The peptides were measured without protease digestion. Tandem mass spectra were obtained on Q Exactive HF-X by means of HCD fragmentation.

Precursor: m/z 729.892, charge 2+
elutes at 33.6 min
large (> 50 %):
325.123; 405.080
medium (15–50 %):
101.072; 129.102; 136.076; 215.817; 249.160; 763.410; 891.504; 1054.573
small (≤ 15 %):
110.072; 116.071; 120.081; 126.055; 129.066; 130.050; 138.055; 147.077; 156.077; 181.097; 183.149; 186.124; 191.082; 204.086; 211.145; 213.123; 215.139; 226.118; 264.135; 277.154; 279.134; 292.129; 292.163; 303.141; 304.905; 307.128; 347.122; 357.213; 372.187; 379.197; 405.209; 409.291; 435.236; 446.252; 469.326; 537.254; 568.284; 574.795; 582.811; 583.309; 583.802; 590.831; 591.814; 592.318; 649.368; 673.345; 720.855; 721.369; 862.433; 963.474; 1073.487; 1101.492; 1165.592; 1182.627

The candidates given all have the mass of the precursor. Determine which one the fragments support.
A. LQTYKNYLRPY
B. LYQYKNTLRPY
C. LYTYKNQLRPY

B
In terms of matched b and y ions, the counts are 4 for A, 14 for B and 7 for C.

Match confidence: almost certain
Interpreted peaks: 279.13 y2, 435.24 y3, 649.37 y5, 763.41 y6, 891.50 y7, 446.25 y7++, 1054.57 y8, 1182.63 y9, 591.81 y9++, 673.35 y10++, 277.15 b2, 405.21 b3, 568.28 b4, 590.83 b9++, 1165.59 y9-NH3, 582.81 y9-H2O++, 583.31 y9-NH3++, 249.16 a2, 721.37 precursor-NH3++, 101.07 Imm-Q, 136.08 Imm-Y, 592.32 y9++ iso1